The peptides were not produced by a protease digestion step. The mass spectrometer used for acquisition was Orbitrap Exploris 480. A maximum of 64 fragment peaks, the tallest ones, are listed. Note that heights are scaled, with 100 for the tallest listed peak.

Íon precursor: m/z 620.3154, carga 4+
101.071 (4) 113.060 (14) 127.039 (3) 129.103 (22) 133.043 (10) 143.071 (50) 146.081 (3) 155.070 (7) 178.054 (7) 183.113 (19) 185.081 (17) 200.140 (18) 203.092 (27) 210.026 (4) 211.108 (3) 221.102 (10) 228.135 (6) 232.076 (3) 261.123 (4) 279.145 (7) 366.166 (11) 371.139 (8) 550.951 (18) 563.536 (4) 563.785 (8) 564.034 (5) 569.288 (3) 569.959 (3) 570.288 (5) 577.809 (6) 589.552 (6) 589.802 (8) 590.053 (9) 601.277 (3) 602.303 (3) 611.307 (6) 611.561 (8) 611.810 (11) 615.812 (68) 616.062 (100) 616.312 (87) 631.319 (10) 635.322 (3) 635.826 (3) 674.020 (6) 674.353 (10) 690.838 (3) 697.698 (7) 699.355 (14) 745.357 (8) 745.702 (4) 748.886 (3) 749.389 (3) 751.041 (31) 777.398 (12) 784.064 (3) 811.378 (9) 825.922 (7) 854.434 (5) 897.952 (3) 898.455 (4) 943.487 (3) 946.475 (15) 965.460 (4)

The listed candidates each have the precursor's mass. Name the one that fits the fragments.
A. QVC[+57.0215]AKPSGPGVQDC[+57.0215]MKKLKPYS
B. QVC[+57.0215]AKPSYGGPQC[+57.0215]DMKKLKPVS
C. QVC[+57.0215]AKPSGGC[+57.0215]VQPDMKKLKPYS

Which one? A, QVC[+57.0215]AKPSGPGVQDC[+57.0215]MKKLKPYS. The counts of b and y ions that match are 18 for A, 10 for B and 13 for C.

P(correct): 0.99
Annotated peaks: {"101.071": "a1", "133.043": "imm C(cam)", "200.140": "a2", "211.108": "b2-NH3", "228.135": "b2", "232.076": "internal C[+57.0215]A", "261.123": "internal PY", "366.166": "y3", "371.139": "b3-NH3", "550.951": "y14+++", "563.536": "y20++++", "563.785": "y20++++ iso1", "564.034": "y20++++ iso2", "569.288": "b5-H2O", "569.959": "y15+++", "570.288": "y15+++ iso1", "577.809": "y9++", "615.812": "parent-H2O++++", "616.062": "parent-NH3++++", "616.312": "parent-NH3++++ iso1", "631.319": "y17+++", "635.322": "y10++", "635.826": "y10++ iso1", "674.020": "y18+++", "674.353": "y18+++ iso1", "690.838": "y11-NH3++", "697.698": "y19+++", "699.355": "y11++", "748.886": "y12++", "749.389": "y12++ iso1", "751.041": "y20+++", "777.398": "y13++", "784.064": "y21+++", "811.378": "b8-NH3", "825.922": "y14++", "854.434": "y15++", "897.952": "y16++", "898.455": "y16++ iso1", "946.475": "y17++", "965.460": "b10-NH3"}